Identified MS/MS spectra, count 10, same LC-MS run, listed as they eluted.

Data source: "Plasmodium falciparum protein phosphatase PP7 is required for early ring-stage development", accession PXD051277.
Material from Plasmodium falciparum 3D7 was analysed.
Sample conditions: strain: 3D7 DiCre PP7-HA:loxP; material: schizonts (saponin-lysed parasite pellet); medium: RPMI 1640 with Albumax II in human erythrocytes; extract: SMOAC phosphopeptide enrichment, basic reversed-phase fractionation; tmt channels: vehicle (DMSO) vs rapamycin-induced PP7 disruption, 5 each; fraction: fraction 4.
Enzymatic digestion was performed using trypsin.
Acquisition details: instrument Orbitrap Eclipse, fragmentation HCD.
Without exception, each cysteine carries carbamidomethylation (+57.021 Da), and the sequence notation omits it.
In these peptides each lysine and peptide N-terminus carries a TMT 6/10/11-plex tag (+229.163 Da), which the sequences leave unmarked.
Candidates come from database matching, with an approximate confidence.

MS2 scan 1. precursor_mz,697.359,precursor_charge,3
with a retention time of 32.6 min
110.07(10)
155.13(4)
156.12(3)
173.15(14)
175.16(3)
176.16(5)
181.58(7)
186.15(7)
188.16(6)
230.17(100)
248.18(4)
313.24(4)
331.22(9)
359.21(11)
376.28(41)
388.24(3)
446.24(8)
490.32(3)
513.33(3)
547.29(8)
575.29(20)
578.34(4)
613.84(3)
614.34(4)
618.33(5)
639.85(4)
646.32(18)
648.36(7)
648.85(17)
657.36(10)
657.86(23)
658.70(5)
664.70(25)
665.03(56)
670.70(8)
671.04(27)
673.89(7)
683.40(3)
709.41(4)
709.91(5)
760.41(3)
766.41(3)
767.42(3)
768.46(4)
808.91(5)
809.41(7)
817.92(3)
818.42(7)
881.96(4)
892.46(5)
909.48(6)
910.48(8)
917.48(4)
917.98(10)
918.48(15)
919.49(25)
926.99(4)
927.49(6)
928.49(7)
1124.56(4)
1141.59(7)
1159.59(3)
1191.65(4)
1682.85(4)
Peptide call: ESEAPKGS(ph)STSDK
Conf.: very strong
Modified residues: phosphorylation on S8 | Calculated mass: 2089.0549 Da | Cleavages seen: 7 of 12 | Precursor neutral mass: 2089.055 Da
Explained peaks: 376.28 -> y1, 578.34 -> y3, 766.41 -> y5, 359.21 -> b1, 446.24 -> b2, 575.29 -> b3, 646.32 -> b4, 892.46 -> y7-H3PO4, 673.89 -> y9-H3PO4²⁺, 709.41 -> y10-H3PO4²⁺, 613.84 -> b8-H3PO4²⁺, 657.36 -> b9-H3PO4²⁺, 808.91 -> b12-H3PO4²⁺, 331.22 -> a1, 547.29 -> a3, 618.33 -> a4, 664.70 -> precursor-H3PO4³⁺, 230.17 -> cleaved tag, 614.34 -> b8-H3PO4²⁺ isotope, 665.03 -> precursor-H3PO4³⁺ isotope, 709.91 -> y10-H3PO4²⁺ isotope, 809.41 -> b12-H3PO4²⁺ isotope

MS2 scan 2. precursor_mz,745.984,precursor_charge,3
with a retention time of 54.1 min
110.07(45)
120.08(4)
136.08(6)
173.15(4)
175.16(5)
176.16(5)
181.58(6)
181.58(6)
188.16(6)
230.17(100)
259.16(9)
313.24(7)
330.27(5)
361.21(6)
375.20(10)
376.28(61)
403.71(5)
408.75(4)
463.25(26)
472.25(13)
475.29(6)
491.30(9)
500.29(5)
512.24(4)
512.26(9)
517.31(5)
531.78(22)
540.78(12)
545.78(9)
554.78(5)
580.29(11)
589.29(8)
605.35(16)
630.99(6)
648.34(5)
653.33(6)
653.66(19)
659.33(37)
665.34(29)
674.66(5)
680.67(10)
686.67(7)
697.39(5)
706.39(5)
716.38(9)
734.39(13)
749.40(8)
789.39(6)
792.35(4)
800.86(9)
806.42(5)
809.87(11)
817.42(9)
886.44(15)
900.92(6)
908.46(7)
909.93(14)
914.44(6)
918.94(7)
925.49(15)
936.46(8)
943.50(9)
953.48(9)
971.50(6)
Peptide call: MRYS(ph)GFHS(ph)M(ox)ENDK
Conf.: very strong
Modified residues: phosphorylation on S4, phosphorylation on S8 and oxidation on M9 | Calculated mass: 2234.9297 Da | Cleavages seen: 6 of 12 | Precursor neutral mass: 2234.930 Da
Explained peaks: 376.28 -> y1, 491.30 -> y2, 605.35 -> y3, 734.39 -> y4, 361.21 -> b1, 517.31 -> b2, 259.16 -> b2²⁺, 716.38 -> y4-H2O, 817.42 -> y5-CH4SO, 500.29 -> b2-NH3, 749.40 -> b4-H3PO4, 375.20 -> b4-H3PO4²⁺, 806.42 -> b5-H3PO4, 403.71 -> b5-H3PO4²⁺, 953.48 -> b6-H3PO4, 545.78 -> b7-H3PO4²⁺, 110.07 -> imm H, 120.08 -> imm F, 136.08 -> imm Y, 230.17 -> cleaved tag

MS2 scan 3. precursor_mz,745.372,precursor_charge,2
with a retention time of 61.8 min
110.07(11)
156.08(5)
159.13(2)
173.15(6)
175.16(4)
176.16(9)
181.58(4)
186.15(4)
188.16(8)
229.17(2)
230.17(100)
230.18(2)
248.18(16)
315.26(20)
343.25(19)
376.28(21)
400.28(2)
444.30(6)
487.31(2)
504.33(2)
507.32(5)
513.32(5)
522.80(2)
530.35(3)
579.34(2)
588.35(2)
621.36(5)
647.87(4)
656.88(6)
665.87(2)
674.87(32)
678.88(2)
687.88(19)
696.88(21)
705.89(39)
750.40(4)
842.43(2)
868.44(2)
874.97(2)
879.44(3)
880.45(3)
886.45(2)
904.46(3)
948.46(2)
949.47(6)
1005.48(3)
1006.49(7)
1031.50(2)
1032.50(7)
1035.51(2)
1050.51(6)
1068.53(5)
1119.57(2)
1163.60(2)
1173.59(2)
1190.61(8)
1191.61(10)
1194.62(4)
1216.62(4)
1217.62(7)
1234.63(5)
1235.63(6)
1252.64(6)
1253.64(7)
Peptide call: ITS(ph)EENMK
Conf.: very strong
Modified residues: phosphorylation on S3 | Calculated mass: 1488.7301 Da | Cleavages seen: 7 of 7 | Precursor neutral mass: 1488.729 Da
Explained peaks: 376.28 -> y1, 507.32 -> y2, 621.36 -> y3, 750.40 -> y4, 879.44 -> y5, 343.25 -> b1, 444.30 -> b2, 948.46 -> y6-H3PO4, 513.32 -> b3-H3PO4, 315.26 -> a1, 230.17 -> cleaved tag

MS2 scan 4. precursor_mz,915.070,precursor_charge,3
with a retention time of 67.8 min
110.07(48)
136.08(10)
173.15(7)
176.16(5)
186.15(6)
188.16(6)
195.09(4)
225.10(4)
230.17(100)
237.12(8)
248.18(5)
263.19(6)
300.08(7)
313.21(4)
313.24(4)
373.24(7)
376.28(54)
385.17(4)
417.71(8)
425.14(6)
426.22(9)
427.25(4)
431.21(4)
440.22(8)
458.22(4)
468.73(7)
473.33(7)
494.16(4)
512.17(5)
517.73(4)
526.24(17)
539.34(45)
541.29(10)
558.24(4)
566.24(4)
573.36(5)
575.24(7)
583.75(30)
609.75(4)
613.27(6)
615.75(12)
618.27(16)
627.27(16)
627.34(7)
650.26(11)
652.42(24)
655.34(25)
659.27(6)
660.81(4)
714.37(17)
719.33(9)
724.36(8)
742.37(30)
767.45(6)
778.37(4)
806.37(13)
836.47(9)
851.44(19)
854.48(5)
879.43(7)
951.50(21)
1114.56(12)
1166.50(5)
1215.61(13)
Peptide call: M(ox)NNNSHGDDSITYDS(ph)DIYK
Conf.: strong
Modified residues: oxidation on M1 and phosphorylation on S15 | Calculated mass: 2742.1886 Da | Cleavages seen: 9 of 18 | Precursor neutral mass: 2742.188 Da
Explained peaks: 376.28 -> y1, 539.34 -> y2, 652.42 -> y3, 767.45 -> y4, 719.33 -> b4, 806.37 -> b5, 558.24 -> b8²⁺, 615.75 -> b9²⁺, 659.27 -> b10²⁺, 836.47 -> y5-H3PO4, 951.50 -> y6-H3PO4, 1114.56 -> y7-H3PO4, 1215.61 -> y8-H3PO4, 427.25 -> b2-CH4SO, 541.29 -> b3-CH4SO, 655.34 -> b4-CH4SO, 742.37 -> b5-CH4SO, 879.43 -> b6-CH4SO, 1166.50 -> b9-CH4SO, 650.26 -> b10-H2O²⁺, 778.37 -> a5, 425.14 -> int(HGDD), 110.07 -> imm H, 136.08 -> imm Y, 230.17 -> cleaved tag

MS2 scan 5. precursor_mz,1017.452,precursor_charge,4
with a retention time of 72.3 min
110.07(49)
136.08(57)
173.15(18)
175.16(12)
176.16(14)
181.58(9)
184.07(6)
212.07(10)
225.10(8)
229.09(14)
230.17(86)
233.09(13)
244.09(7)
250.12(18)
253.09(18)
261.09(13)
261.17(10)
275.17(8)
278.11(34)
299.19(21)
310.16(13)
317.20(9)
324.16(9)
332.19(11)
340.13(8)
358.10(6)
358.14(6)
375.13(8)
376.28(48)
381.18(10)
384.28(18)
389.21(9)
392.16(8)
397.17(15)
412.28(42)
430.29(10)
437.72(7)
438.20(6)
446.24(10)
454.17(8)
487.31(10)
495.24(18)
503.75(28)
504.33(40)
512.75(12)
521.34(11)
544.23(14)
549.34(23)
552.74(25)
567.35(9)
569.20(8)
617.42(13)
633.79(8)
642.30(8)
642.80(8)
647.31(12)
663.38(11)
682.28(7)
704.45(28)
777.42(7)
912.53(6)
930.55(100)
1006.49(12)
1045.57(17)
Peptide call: S(ph)IHNNNDYNYNYNYNNELDNSHDPESIQK
Conf.: very strong
Modified residues: phosphorylation on S1 | Calculated mass: 4065.7808 Da | Cleavages seen: 11 of 28 | Precursor neutral mass: 4065.779 Da
Explained peaks: 376.28 -> y1, 504.33 -> y2, 617.42 -> y3, 704.45 -> y4, 930.55 -> y6, 1045.57 -> y7, 397.17 -> b1, 647.31 -> b3, 324.16 -> b3²⁺, 381.18 -> b4²⁺, 438.20 -> b5²⁺, 552.74 -> b7²⁺, 487.31 -> y2-NH3, 912.53 -> y6-H2O, 412.28 -> b2-H3PO4, 549.34 -> b3-H3PO4, 275.17 -> b3-H3PO4²⁺, 663.38 -> b4-H3PO4, 332.19 -> b4-H3PO4²⁺, 777.42 -> b5-H3PO4, 389.21 -> b5-H3PO4²⁺, 446.24 -> b6-H3PO4²⁺, 1006.49 -> b7-H3PO4, 503.75 -> b7-H3PO4²⁺, 544.23 -> b7-NH3²⁺, 642.30 -> b9-H3PO4²⁺, 682.28 -> b9-H2O²⁺, 225.10 -> int(SH), 229.09 -> int(NN), 244.09 -> int(NE), 250.12 -> int(YN-CO), 253.09 -> int(HD), 278.11 -> int(YN), 340.13 -> int(SHD), 358.14 -> int(NNE), 392.16 -> int(NYN), 454.17 -> int(DNSH), 110.07 -> imm H, 136.08 -> imm Y, 230.17 -> cleaved tag, 642.80 -> b9-H3PO4²⁺ isotope

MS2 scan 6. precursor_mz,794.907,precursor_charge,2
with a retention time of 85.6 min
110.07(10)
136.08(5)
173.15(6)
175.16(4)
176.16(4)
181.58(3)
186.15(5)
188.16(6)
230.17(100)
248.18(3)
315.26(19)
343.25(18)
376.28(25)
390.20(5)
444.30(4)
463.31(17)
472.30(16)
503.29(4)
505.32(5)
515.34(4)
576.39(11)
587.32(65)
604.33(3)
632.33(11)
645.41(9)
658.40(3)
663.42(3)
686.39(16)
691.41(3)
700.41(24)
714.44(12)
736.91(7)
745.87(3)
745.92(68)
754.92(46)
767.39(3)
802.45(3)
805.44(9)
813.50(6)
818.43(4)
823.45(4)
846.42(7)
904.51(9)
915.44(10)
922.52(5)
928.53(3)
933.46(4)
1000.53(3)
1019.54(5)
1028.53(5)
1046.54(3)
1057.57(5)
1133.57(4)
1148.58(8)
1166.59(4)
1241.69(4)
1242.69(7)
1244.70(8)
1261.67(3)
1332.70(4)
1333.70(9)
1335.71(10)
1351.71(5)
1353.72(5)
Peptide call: IEDVCS(ph)LSK
Conf.: very strong
Modified residues: phosphorylation on S6 | Calculated mass: 1587.7985 Da | Cleavages seen: 8 of 8 | Precursor neutral mass: 1587.799 Da
Explained peaks: 376.28 -> y1, 463.31 -> y2, 576.39 -> y3, 343.25 -> b1, 472.30 -> b2, 587.32 -> b3, 686.39 -> b4, 846.42 -> b5, 645.41 -> y4-H3PO4, 805.44 -> y5-H3PO4, 904.51 -> y6-H3PO4, 1019.54 -> y7-H3PO4, 1148.58 -> y8-H3PO4, 915.44 -> b6-H3PO4, 1028.53 -> b7-H3PO4, 315.26 -> a1, 444.30 -> a2, 658.40 -> a4, 818.43 -> a5, 745.92 -> precursor-H3PO4²⁺, 230.17 -> cleaved tag

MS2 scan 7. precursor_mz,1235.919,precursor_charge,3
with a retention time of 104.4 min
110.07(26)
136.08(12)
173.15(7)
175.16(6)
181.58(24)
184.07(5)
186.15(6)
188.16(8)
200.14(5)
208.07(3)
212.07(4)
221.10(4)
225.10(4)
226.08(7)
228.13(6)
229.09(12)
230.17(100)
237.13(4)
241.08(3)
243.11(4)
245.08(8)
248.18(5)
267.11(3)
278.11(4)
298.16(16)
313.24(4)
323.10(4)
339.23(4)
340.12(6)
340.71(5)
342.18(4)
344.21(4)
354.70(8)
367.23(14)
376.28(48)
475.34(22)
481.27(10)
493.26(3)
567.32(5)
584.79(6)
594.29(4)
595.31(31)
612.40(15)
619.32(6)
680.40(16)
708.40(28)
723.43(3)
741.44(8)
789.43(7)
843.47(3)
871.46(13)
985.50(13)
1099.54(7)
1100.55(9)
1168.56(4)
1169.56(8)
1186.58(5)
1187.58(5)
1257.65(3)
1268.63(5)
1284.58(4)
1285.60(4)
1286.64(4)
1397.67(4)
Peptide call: HNNIYNNSVQNNIDEIVIDS(ph)DEDEHVK
Conf.: strong
Other candidates: HNNIYNNS(ph)VQNNIDEIVIDSDEDEHVK - very weak
Modified residues: phosphorylation on S20 | Calculated mass: 3704.7361 Da | Cleavages seen: 13 of 26 | Precursor neutral mass: 3704.735 Da
Explained peaks under the best match: 376.28 -> y1, 475.34 -> y2, 612.40 -> y3, 741.44 -> y4, 1100.55 -> y7, 367.23 -> b1, 481.27 -> b2, 595.31 -> b3, 298.16 -> b3²⁺, 708.40 -> b4, 354.70 -> b4²⁺, 871.46 -> b5, 985.50 -> b6, 493.26 -> b6²⁺, 1099.54 -> b7, 1186.58 -> b8, 723.43 -> y4-H2O, 1284.58 -> y9-H3PO4, 1397.67 -> y10-H3PO4, 1168.56 -> b8-H2O, 584.79 -> b8-H2O²⁺, 339.23 -> a1, 567.32 -> a3, 680.40 -> a4, 843.47 -> a5, 200.14 -> int(NI-CO), 228.13 -> int(NI), 229.09 -> int(NN), 237.13 -> int(HV), 243.11 -> int(QN), 245.08 -> int(DE), 267.11 -> int(EH), 278.11 -> int(YN), 342.18 -> int(NNI), 110.07 -> imm H, 136.08 -> imm Y, 230.17 -> cleaved tag, 1187.58 -> b8 isotope, 1285.60 -> y9-H3PO4 isotope

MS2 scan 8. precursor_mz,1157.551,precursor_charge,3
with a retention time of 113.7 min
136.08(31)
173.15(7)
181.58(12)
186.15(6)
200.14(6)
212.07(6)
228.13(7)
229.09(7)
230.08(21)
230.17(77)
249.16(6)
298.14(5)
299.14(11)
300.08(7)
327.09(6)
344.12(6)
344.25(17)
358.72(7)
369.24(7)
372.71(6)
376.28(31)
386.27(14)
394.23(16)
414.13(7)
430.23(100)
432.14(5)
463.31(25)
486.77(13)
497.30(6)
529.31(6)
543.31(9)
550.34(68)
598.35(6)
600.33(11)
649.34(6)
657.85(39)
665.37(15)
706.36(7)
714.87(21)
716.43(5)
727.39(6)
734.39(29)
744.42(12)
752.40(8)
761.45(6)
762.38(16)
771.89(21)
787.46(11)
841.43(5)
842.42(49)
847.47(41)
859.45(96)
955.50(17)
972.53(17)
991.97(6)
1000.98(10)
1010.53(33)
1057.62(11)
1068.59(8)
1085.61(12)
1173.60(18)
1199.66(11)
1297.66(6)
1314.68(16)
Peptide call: RQTEDILNDNNINDDSLYYLS(ph)DSSK
Conf.: very strong
Modified residues: phosphorylation on S21 | Calculated mass: 3469.6292 Da | Cleavages seen: 13 of 24 | Precursor neutral mass: 3469.631 Da
Explained peaks: 376.28 -> y1, 463.31 -> y2, 550.34 -> y3, 665.37 -> y4, 386.27 -> b1, 744.42 -> b4, 372.71 -> b4²⁺, 859.45 -> b5, 430.23 -> b5²⁺, 972.53 -> b6, 486.77 -> b6²⁺, 1085.61 -> b7, 543.31 -> b7²⁺, 1199.66 -> b8, 600.33 -> b8²⁺, 1314.68 -> b9, 657.85 -> b9²⁺, 714.87 -> b10²⁺, 771.89 -> b11²⁺, 734.39 -> y5-H3PO4, 847.47 -> y6-H3PO4, 1010.53 -> y7-H3PO4, 1173.60 -> y8-H3PO4, 497.30 -> b2-NH3, 598.35 -> b3-NH3, 727.39 -> b4-NH3, 841.43 -> b5-H2O, 842.42 -> b5-NH3, 955.50 -> b6-NH3, 1068.59 -> b7-NH3, 1297.66 -> b9-NH3, 649.34 -> b9-NH3²⁺, 706.36 -> b10-NH3²⁺, 991.97 -> b15-NH3²⁺, 716.43 -> a4, 1057.62 -> a7, 200.14 -> int(LN-CO), 228.13 -> int(LN), 229.09 -> int(NN), 230.08 -> int(ND), 344.12 -> int(NDN), 432.14 -> int(NDDS), 136.08 -> imm Y, 230.17 -> cleaved tag

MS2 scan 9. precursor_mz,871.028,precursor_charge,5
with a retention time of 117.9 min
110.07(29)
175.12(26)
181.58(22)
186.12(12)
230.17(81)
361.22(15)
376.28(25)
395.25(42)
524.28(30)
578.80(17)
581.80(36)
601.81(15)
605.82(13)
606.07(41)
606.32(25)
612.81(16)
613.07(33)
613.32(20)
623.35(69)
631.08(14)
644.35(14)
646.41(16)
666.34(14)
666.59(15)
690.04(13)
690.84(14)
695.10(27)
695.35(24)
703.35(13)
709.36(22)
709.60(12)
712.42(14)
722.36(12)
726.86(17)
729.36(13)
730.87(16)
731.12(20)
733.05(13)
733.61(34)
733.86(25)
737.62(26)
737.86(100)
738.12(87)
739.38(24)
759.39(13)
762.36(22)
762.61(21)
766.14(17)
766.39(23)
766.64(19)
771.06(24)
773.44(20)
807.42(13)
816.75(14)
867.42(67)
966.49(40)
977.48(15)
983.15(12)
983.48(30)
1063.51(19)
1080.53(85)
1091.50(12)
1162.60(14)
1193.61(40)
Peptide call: KSDEEDNES(ph)VKHENHVNDGNLLNVEDVYSVR
Conf.: strong
Modified residues: phosphorylation on S9 | Calculated mass: 4350.1010 Da | Cleavages seen: 13 of 30 | Precursor neutral mass: 4350.104 Da
Explained peaks: 175.12 -> y1, 361.22 -> y3, 524.28 -> y4, 623.35 -> y5, 867.42 -> y7, 966.49 -> y8, 1080.53 -> y9, 1193.61 -> y10, 739.38 -> y13²⁺, 729.36 -> y19³⁺, 395.25 -> b3²⁺, 1162.60 -> b6, 581.80 -> b6²⁺, 703.35 -> b8²⁺, 1063.51 -> y9-NH3, 730.87 -> y13-NH3²⁺, 110.07 -> imm H, 230.17 -> cleaved tag

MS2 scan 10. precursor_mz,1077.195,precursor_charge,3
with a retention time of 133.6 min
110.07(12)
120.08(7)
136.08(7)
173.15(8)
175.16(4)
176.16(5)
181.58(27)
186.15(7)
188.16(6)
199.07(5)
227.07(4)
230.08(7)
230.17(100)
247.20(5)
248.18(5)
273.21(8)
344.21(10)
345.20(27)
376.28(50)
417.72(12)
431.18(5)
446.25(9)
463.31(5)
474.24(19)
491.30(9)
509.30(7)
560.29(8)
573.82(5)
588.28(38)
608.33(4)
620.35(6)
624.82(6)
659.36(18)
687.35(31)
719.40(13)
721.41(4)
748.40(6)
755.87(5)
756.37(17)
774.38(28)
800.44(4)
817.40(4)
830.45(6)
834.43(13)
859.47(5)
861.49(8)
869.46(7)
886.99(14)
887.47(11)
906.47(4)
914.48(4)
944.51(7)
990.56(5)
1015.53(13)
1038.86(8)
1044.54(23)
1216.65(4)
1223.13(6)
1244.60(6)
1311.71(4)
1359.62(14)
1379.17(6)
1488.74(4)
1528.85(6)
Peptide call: DENVSLQNDDIMSLIS(ph)ERLQEDK
Conf.: strong
Other candidates: DENVSLQNDDIMS(ph)LISERLQEDK - very weak
Modified residues: phosphorylation on S16 | Calculated mass: 3228.5627 Da | Cleavages seen: 16 of 22 | Precursor neutral mass: 3228.563 Da
Explained peaks under the best match: 376.28 -> y1, 491.30 -> y2, 620.35 -> y3, 748.40 -> y4, 861.49 -> y5, 509.30 -> y6²⁺, 573.82 -> y7²⁺, 345.20 -> b1, 474.24 -> b2, 588.28 -> b3, 687.35 -> b4, 774.38 -> b5, 887.47 -> b6, 1015.53 -> b7, 1244.60 -> b9, 1359.62 -> b10, 608.33 -> y8-H3PO4²⁺, 721.41 -> y10-H3PO4²⁺, 1528.85 -> y11-H3PO4, 830.45 -> y12-H3PO4²⁺, 886.99 -> y13-H3PO4²⁺, 944.51 -> y14-H3PO4²⁺, 1223.13 -> y19-H3PO4²⁺, 756.37 -> b5-H2O, 869.46 -> b6-H2O, 446.25 -> a2, 560.29 -> a3, 659.36 -> a4, 859.47 -> a6, 1044.54 -> precursor-H3PO4³⁺, 230.08 -> int(ND), 230.17 -> cleaved tag